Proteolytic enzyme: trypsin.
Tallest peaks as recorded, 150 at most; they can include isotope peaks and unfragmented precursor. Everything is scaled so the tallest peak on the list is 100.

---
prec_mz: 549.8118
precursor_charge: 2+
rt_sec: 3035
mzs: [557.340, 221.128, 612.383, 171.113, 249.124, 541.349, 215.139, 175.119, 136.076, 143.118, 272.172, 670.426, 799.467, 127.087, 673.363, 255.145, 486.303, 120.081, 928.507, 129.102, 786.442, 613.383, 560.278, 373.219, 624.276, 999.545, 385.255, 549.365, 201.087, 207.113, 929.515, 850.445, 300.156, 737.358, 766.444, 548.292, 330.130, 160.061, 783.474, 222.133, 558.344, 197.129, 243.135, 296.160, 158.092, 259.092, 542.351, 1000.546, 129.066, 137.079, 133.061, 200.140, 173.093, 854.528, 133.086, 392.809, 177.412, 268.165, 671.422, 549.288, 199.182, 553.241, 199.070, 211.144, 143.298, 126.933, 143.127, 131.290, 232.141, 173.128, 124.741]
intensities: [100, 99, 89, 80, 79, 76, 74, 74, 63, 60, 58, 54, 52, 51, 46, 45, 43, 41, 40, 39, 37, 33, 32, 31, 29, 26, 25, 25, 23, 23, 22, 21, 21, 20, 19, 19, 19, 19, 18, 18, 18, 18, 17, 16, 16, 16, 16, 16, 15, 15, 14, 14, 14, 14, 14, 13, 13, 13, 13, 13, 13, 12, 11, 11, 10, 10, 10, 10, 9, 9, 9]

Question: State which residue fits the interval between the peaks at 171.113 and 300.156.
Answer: Measured gap 129.043 versus residue mass 129.043: a match to glutamate (E).

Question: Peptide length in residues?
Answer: The peptide is 10 residues long.

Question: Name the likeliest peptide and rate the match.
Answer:
1. VAEELALTPR | 99%

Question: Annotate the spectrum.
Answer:
175.119  y1+
272.172  y2+
373.219  y3+
486.303  y4+
557.340  y5+
670.426  y6+
799.467  y7+
928.507  y8+
999.545  y9+
171.113  b2+
300.156  b3+
158.092  y1-NH3+
255.145  y2-NH3+
143.118  a2+
330.130  internal AEE
558.344  y5+ iso1
929.515  y8+ iso1
1000.546  y9+ iso1

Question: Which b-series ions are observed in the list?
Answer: b2 and b3.